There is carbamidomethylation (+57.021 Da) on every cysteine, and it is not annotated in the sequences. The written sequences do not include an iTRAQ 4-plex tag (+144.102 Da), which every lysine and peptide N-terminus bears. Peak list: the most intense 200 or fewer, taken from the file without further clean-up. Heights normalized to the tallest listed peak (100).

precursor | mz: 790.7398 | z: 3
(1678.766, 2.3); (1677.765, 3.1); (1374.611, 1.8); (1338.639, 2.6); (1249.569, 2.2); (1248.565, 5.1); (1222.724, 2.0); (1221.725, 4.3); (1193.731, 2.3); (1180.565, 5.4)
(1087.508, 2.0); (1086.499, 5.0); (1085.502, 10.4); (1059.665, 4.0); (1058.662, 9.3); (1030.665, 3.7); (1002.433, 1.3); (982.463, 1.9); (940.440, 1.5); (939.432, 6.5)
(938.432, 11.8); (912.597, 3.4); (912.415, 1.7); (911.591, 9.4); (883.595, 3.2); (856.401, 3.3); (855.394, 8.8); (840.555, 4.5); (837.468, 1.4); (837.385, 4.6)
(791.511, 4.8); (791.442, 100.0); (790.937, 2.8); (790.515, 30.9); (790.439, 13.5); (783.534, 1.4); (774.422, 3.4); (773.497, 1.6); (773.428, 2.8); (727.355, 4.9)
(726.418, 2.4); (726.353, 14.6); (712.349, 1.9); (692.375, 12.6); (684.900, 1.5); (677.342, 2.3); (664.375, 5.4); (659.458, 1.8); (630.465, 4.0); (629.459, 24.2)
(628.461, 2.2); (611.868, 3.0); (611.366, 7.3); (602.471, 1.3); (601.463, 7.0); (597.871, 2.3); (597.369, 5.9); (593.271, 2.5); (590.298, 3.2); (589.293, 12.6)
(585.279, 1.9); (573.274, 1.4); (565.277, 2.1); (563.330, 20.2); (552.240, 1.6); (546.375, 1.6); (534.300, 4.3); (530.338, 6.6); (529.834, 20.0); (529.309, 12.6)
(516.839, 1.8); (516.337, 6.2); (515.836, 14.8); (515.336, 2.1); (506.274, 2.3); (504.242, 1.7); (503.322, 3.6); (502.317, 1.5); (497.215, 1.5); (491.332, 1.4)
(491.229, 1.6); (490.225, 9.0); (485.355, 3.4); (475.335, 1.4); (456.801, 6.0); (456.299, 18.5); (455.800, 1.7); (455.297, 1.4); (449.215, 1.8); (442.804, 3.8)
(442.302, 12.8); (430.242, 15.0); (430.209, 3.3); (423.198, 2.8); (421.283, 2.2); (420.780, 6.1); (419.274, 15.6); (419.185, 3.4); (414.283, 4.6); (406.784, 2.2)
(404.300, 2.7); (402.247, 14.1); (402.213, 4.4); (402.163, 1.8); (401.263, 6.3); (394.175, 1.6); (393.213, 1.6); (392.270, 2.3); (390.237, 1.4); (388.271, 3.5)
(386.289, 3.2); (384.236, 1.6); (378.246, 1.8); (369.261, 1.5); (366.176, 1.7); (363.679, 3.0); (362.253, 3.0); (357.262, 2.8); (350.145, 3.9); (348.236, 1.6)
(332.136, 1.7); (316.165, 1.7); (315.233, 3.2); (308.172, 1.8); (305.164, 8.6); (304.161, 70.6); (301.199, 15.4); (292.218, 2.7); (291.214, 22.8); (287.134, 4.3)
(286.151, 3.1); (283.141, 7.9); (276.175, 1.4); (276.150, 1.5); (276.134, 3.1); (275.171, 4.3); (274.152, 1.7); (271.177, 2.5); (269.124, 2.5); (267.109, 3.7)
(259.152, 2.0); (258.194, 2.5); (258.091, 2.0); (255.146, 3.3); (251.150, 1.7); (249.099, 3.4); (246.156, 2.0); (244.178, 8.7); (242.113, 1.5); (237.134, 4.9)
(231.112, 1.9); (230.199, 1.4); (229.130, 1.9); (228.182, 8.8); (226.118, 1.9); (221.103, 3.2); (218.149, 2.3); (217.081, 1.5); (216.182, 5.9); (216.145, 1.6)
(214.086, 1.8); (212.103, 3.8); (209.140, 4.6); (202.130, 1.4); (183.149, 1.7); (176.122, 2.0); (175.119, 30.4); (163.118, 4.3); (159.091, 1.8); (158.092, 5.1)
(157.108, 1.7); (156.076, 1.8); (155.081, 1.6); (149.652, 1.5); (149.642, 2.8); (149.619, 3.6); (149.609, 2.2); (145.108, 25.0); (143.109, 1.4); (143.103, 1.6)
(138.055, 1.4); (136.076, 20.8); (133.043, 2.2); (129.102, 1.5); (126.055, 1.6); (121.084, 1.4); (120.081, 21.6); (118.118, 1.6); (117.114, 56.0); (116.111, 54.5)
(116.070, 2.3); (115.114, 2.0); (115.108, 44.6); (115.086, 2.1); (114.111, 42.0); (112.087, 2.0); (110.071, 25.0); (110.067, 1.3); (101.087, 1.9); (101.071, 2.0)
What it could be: {"VLKPGGAFYFM(ox)EHVADER": "99%"}
Error: -4.5 ppm; Protein's organism: Mus musculus
Fragment annotation: imm(H) = 110.07; imm(R-NH3) = 112.09; reporter = 114.11; reporter = 115.11; reporter = 115.11; reporter = 116.11; reporter = 117.11; reporter M+1 = 118.12; imm(F) = 120.08; imm(F) M+1 = 121.08; imm(Y) = 136.08; tag ion = 145.11; int(PG) = 155.08; y1-H2O+ = 157.11; y1-NH3+ = 158.09; y1+ = 175.12; y1+ M+1 = 176.12; int(HV-CO) = 209.14; int(PGG) = 212.10; a1+ = 216.18; int(HV) = 237.13; b1+ = 244.18; int(EH-H2O) = 249.10; int(EH) = 267.11; int(GAF) = 276.13; int(PGGA) = 283.14; y2-H2O+ = 286.15; y2-NH3+ = 287.13; y2+ = 304.16; y2+ M+1 = 305.16; int(HVA) = 308.17; b3++ = 315.23; b2+ = 357.26; y6++ = 363.68; int(EHV) = 366.18; int(LK) = 386.29; b5++ = 392.27; y3-NH3+ = 402.16; y3+ = 419.19; b6++ = 420.78; b6++ M+1 = 421.28; int(HVAD) = 423.20; int(PGGAF) = 430.21; b7++ = 456.30; b7++ M+1 = 456.80; y4+ = 490.23; y4+ M+1 = 491.23; b8++ = 529.83; b8++ M+1 = 530.34; y5+ = 589.29; y5+ M+1 = 590.30; int(PGGAFY) = 593.27; a3+ = 601.46; a3+ M+1 = 602.47; b9++ = 611.37; b9++ M+1 = 611.87; b3+ = 629.46; b3+ M+1 = 630.47; b10++ = 684.90; y6+ = 726.35; y6+ M+1 = 727.36; b5+ = 783.53; y7-H2O+ = 837.39; b6+ = 840.56; y7+ = 855.39; y7+ M+1 = 856.40; a7+ = 883.60; b7+ = 911.59; b7+ M+1 = 912.60; y8-CH4SO+ = 938.43; y8-CH4SO+ M+1 = 939.43; y8-CH4SO+ M+2 = 940.44; y8+ = 1002.43; a8+ = 1030.67; b8+ = 1058.66; b8+ M+1 = 1059.67; y9-CH4SO+ = 1085.50; y9-CH4SO+ M+1 = 1086.50; y9-CH4SO+ M+2 = 1087.51; a9+ = 1193.73; b9+ = 1221.73; b9+ M+1 = 1222.72; y10-CH4SO+ = 1248.57; y10-CH4SO+ M+1 = 1249.57; y15-CH4SO+ = 1677.77; y15-CH4SO+ M+1 = 1678.77

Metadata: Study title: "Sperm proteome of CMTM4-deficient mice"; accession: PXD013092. The sample is from Mus musculus. Proteolysis: trypsin. Spectrometer: Q Exactive.